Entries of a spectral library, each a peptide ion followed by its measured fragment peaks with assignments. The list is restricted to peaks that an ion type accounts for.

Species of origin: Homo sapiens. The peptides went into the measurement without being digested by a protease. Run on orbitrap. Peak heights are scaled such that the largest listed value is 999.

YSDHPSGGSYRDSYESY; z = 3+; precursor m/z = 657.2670
  136.075 <320> (Y immonium)
  182.081 <447> (y1)
  223.108 <68> (a2)
  225.098 <24> (int. DH-CO)
  251.103 <37> (b2)
  253.093 <28> (int. DH)
  269.113 <296> (y2)
  475.194 <189> (a4)
  503.188 <202> (b4)
  1322.535 <62> (b12)
  1381.569 <36> (a13)
  1391.561 <52> (b13-H2O)
  1409.573 <172> (b13)
  1544.638 <226> (a14)
  1554.621 <138> (b14-H2O)
  1572.634 <339> (b14)
  1673.682 <175> (a15)
  1683.667 <116> (b15-H2O)
  1701.675 <999> (b15)
  1770.698 <312> (b16-H2O)
  1788.710 <421> (b16)
Estimated probability: 0.99

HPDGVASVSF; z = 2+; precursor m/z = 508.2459
  120.081 <709> (F immonium)
  159.113 <62> (int. SV-CO)
  166.087 <999> (y1)
  187.108 <66> (int. SV)
  235.108 <59> (y2-H2O)
  235.120 <396> (b2)
  253.119 <546> (y2)
  270.109 <51> (int. PDG)
  332.136 <314> (b3-H2O)
  369.178 <105> (int. PDGV)
  407.169 <50> (b4)
  440.215 <70> (int. PDGVA)
  478.242 <81> (a5)
  488.225 <59> (b5-H2O)
  506.237 <157> (b5)
  527.247 <46> (int. PDGVAS)
  559.264 <100> (b6-H2O)
  577.274 <225> (b6)
  636.312 <66> (a7)
  646.296 <586> (b7-H2O)
  664.306 <386> (b7)
  735.381 <133> (a8)
  745.365 <168> (b8-H2O)
  763.376 <81> (b8)
  832.396 <71> (b9-H2O)
Estimated probability: 0.99

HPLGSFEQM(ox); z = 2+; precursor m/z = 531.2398
  120.081 <850> (F immonium)
  166.054 <999> (y1)
  235.120 <764> (b2)
  268.166 <89> (int. PLG)
  276.102 <209> (y2-H2O)
  277.086 <439> (y2-NH3)
  330.194 <770> (b3-H2O)
  355.200 <91> (int. PLGS)
  474.243 <194> (b5-H2O)
  492.258 <222> (b5)
  611.329 <185> (a6)
  621.318 <292> (b6-H2O)
  639.326 <249> (b6)
  740.377 <100> (a7)
  750.359 <349> (b7-H2O)
  768.372 <180> (b7)
  878.414 <105> (b8-H2O)
Estimated probability: 0.99